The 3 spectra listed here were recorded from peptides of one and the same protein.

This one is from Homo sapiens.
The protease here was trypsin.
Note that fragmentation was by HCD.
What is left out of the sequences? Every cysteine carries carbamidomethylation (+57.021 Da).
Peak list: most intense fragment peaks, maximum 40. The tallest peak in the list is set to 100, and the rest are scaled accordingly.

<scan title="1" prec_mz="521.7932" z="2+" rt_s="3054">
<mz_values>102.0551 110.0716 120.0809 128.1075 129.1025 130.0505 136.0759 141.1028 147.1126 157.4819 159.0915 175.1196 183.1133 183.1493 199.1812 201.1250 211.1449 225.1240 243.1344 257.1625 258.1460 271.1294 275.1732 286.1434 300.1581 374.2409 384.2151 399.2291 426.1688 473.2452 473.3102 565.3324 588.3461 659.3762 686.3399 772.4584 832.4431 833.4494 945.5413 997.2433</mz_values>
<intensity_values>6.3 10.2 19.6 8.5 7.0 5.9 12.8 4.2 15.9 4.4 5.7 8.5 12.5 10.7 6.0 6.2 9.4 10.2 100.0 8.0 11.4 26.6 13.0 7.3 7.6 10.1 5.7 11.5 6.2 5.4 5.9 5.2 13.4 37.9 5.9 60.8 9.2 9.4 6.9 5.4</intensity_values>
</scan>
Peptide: (ac)-DILADVVQK
Reliability: secure, 99%
Also possible: none close
What each peak is:
- y1, 147.1126
- y2, 275.1732
- y3, 374.2409
- y4, 473.3102
- y6, 659.3762
- y7, 772.4584
- b2, 271.1294
- b3, 384.2151
- y1-H2O, 129.1025
- y2-H2O, 257.1625
- y2-NH3, 258.1460
- a1, 130.0505
- a2, 243.1344
- internal ADV, 286.1434
- internal LAD, 300.1581

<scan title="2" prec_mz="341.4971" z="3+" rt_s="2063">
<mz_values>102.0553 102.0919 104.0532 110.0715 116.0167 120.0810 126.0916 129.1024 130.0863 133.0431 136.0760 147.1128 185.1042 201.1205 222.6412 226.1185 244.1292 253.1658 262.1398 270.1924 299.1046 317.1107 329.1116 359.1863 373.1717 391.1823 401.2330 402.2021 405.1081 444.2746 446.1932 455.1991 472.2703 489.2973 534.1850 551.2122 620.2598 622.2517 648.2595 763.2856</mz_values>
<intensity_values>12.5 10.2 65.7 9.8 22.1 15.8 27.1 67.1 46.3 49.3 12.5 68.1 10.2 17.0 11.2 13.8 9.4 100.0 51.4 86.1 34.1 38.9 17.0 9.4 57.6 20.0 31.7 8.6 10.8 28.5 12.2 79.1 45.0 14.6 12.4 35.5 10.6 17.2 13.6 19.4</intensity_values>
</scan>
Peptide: IRMACEDK
Reliability: secure, 99%
Also possible: none close
What each peak is:
- y1, 147.1128
- y2, 262.1398
- y3, 391.1823
- y4, 551.2122
- y5, 622.2517
- y7²⁺, 455.1991
- b2, 270.1924
- b3, 401.2330
- b3²⁺, 201.1205
- b4, 472.2703
- y1-H2O, 129.1024
- y1-NH3, 130.0863
- y2-H2O, 244.1292
- y3-H2O, 373.1717
- y4-NH3, 534.1850
- y7-H2O²⁺, 446.1932
- b2-NH3, 253.1658
- a4, 444.2746
- internal RMA, 359.1863
- internal CED, 405.1081
- Imm-E, 102.0553
- Imm-M, 104.0532
- Imm-C(cam), 133.0431

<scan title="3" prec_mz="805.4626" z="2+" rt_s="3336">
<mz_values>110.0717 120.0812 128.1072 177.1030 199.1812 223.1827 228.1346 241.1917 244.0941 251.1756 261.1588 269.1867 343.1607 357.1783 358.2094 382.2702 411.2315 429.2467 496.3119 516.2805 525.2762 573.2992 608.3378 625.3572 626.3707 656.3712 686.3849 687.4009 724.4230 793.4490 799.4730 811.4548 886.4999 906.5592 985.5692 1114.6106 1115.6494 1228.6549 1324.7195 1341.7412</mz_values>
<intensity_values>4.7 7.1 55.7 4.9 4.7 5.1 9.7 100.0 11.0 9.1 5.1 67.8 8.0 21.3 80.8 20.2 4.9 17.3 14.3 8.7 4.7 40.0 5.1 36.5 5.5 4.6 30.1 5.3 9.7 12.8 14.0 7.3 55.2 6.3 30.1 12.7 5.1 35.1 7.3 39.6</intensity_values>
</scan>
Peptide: (ac)-LILNEVSLLGSAPGGK
Reliability: secure, 99%
Also possible: none close
What each peak is:
- y3, 261.1588
- y4, 358.2094
- y5, 429.2467
- y6, 516.2805
- y7, 573.2992
- y8, 686.3849
- y9, 799.4730
- y10, 886.4999
- y11, 985.5692
- y12, 1114.6106
- y13, 1228.6549
- y14, 1341.7412
- b2, 269.1867
- b3, 382.2702
- b4, 496.3119
- b5, 625.3572
- b6, 724.4230
- b7, 811.4548
- y14-NH3, 1324.7195
- b2-H2O, 251.1756
- b7-H2O, 793.4490
- a1, 128.1072
- a2, 241.1917
- internal LN, 228.1346
- internal NE, 244.0941
- internal NEV, 343.1607
- internal LNE, 357.1783

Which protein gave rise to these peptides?
Aldehyde oxidase (AOX1, Q06278).

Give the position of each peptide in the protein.
DILADVVQK (317-325), LILNEVSLLGSAPGGK (496-511), IRMACEDK (1311-1318).

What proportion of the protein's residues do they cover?
The peptides include 33 of the 1338 residues of the protein (2%).